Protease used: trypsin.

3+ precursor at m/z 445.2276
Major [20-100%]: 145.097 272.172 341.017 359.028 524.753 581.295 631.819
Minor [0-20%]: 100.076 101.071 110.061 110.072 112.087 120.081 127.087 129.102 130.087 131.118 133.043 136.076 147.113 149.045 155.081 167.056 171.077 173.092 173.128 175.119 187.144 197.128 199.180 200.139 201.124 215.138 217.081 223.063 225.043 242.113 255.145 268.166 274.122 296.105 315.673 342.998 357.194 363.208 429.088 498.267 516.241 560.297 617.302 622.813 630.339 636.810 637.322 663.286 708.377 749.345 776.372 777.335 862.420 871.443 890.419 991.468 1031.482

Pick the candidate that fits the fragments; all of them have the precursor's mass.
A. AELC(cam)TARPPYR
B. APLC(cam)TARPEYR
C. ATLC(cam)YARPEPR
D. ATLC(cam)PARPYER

C fits best. Matched b and y ion counts: 2 for A, 2 for B, 8 for C and 5 for D.

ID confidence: 99%
Ions assigned: 175.12 is y1 +R; 272.17 is y2 +P; 498.27 is y4 +PE; 363.21 is y6²⁺ +AR; 524.75 is y8²⁺ +C(cam)Y; 581.30 is y9²⁺ +L; 631.82 is y10²⁺ +T; 173.09 is b2 +AT; 255.15 is y2-NH3; 708.38 is y6-NH3; 871.44 is y7-NH3; 1031.48 is y8-NH3; 516.24 is y8-NH3²⁺; 622.81 is y10-H2O²⁺; 155.08 is b2-H2O; 268.17 is b3-H2O; 145.10 is a2; 187.14 is internal TL-CO; 197.13 is internal TL-H2O; 215.14 is internal TL; 274.12 is internal LC(cam); 112.09 is imm(R-NH3); 133.04 is imm(C(cam)); 136.08 is imm(Y)